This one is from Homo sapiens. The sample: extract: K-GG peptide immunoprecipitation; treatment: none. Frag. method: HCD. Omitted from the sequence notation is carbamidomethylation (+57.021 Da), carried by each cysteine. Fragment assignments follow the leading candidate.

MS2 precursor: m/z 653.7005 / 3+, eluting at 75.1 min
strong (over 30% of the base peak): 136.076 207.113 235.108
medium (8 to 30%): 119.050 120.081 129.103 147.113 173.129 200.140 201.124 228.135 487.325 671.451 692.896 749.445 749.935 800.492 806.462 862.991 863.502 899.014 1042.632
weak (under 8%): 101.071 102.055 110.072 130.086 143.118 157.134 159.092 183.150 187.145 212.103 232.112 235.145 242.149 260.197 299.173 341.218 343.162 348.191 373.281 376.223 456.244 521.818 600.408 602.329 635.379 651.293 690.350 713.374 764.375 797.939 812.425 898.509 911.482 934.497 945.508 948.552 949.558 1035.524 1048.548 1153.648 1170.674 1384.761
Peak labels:
487.325  y4
1042.632  y9
521.818  y9^2
1170.674  y10 +Q
635.379  y11^2 +V
1384.761  y12 +D
692.896  y12^2
749.445  y13^2 +L
806.462  y14^2 +N
862.991  y15^2 +I
898.509  y16^2 +A
235.108  b2 +YA
348.191  b3 +I
690.350  b6 +NLD
1153.648  y10-17
797.939  y14-17^2
207.113  a2
200.140  internal-IN-28
228.135  internal-IN
299.173  internal-AIN
341.218  internal-INL
343.162  internal-NLD
456.244  internal-INLD
101.071  immonium Q
102.055  immonium E
136.076  immonium Y
899.014  y16^2 iso1
Candidate: YAINLDVQKEAINLLKN, confident
Formula: C88H147N23O27
Calculated monoisotopic mass: 1958.0837 Da
Precursor error: -2.0 ppm
Intensity explained: 56%
Source protein: Serine protease FAM111B (FAM111B, Q6SJ93)
Location: 374-390
Measured neutral mass: 1958.080 Da
Residues the ladder does not order: K9-N13, L14-N17